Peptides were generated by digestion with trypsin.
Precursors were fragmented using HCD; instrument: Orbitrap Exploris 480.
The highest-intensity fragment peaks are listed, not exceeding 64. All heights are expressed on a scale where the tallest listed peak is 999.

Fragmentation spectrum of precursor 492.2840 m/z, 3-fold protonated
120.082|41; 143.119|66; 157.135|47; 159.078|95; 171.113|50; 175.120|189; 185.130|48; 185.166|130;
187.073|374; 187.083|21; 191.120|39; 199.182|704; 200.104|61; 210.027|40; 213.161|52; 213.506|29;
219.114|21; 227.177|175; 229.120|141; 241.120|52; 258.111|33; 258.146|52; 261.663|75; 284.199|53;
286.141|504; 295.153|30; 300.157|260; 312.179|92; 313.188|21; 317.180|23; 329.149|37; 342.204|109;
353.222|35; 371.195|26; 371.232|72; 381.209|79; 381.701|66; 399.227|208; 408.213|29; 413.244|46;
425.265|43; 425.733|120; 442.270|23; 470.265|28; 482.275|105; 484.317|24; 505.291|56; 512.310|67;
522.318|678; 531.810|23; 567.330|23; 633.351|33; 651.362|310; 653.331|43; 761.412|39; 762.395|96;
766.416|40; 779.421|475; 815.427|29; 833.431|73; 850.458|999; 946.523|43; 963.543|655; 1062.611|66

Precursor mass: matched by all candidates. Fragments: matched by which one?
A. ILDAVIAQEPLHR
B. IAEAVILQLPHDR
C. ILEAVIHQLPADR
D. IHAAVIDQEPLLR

A, that is, ILDAVIAQEPLHR.

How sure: 99%
Peak identities: AV-28 internal = 143.119; IA-28 internal = 157.135; DA-28 internal = 159.078; AV internal = 171.113; y_1 = 175.120; IA internal = 185.130; VI-28 internal = 185.166; DA internal = 187.073; a_2 = 199.182; AQ internal = 200.104; VI internal = 213.161; b_2 = 227.177; LD internal = 229.120; QE internal = 258.111; y_4^2 = 261.663; AVI internal = 284.199; DAV internal = 286.141; y_2-17 = 295.153; LDA internal = 300.157; y_2 = 312.179; IAQ internal = 313.188; y_5-18^2 = 317.180; AQE internal = 329.149; b_3 = 342.204; y_6-18^2 = 381.209; y_6-17^2 = 381.701; LDAV internal = 399.227; b_4 = 413.244; y_3 = 425.265; y_7^2 = 425.733; y_8^2 = 482.275; a_5 = 484.317; y_4-17 = 505.291; b_5 = 512.310; y_4 = 522.318; y_9^2 = 531.810; y_10^2 = 567.330; y_5-18 = 633.351; y_5 = 651.362; y_6-18 = 761.412; y_6-17 = 762.395; y_6 = 779.421; y_7-17 = 833.431; y_7 = 850.458; y_8-17 = 946.523; y_8 = 963.543; y_9 = 1062.611